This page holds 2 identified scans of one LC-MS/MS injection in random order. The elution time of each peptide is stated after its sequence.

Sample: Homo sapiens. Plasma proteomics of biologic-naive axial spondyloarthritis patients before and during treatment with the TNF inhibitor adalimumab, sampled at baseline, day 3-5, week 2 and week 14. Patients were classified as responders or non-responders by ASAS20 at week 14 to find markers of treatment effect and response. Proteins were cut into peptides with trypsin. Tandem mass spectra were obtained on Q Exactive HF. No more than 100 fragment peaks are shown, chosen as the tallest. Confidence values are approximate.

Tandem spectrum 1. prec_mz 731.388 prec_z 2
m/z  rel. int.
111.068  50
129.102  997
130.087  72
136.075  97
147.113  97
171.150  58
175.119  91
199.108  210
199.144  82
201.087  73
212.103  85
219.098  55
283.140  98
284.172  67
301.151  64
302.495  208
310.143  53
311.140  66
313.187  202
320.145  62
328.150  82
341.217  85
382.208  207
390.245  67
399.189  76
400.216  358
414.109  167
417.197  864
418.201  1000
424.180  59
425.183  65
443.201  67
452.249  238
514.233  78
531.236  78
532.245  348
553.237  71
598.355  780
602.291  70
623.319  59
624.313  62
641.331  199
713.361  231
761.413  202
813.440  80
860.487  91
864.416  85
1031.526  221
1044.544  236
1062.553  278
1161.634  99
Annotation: 129.102 y1-H2O, 130.087 y1-NH3, 136.075 imm(Y), 147.113 y1, 283.140 b3-H2O, 301.151 b3, 382.208 b4-H2O, 400.216 b4, 452.249 internal PPEK, 598.355 y5, 602.291 b5, 761.413 y6, 860.487 y7, 864.416 b7, 1044.544 y8-H2O, 1062.553 y8, 1161.634 y9
Peptide candidates: {"GDKVW(+15.99)VYPPEKK": "fairly high"}
RT: 24.9 min

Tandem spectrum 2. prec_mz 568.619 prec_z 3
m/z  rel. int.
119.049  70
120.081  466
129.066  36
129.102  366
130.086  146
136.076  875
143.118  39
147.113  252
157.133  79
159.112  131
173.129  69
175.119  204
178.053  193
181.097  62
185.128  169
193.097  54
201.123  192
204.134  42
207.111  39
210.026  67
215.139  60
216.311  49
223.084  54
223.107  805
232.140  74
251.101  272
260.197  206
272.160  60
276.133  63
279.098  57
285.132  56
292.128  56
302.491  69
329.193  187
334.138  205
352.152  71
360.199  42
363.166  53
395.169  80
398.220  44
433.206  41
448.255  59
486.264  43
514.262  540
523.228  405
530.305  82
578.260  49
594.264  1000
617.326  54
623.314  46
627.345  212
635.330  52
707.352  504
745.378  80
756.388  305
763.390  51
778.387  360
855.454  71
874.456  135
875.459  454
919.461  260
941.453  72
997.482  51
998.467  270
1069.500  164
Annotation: 129.066 internal AG, 136.076 imm(Y), 157.133 internal AI-CO, 173.129 internal TV-CO, 175.119 y1, 185.128 internal AI, 201.123 internal TV, 223.107 a2, 232.140 y2, 251.101 b2, 272.160 internal TVA, 292.128 internal AGY, 334.138 b3-H2O, 352.152 b3, 363.166 internal AGYA, 395.169 y3, 433.206 b4-H2O, 523.228 y4, 594.264 y5, 617.326 b6-H2O, 635.330 b6, 707.352 y6, 745.378 b8-H2O, 763.390 b8, 778.387 y7, 941.453 y8, 997.482 b10, 998.467 y9, 1069.500 y10
Peptide candidates: {"SYTVAIAGYALAQM(+31.99)GR": "fairly high"}
RT: 71.9 min